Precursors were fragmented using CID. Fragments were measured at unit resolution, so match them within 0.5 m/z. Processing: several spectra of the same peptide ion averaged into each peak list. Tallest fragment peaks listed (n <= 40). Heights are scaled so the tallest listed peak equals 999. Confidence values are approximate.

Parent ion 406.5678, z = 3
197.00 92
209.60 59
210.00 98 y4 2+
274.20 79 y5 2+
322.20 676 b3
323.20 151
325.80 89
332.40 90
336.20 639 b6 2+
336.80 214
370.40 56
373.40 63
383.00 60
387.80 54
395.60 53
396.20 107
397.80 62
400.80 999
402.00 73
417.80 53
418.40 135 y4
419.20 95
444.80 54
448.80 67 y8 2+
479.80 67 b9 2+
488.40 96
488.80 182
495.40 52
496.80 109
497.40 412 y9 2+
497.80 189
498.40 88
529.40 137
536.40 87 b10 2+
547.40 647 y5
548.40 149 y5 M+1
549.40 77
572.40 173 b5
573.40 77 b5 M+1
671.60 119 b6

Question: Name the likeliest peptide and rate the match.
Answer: E[-18.0106]LPHLVESALK (confidence 99%)

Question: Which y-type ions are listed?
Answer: y4, y5, y8 and y9.

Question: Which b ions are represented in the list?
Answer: b3, b5, b6, b9 and b10.

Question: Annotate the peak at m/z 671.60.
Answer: The peak at m/z 671.60 is assigned to b6, which represents the first 6 residues (ELPHLV), charge 1+.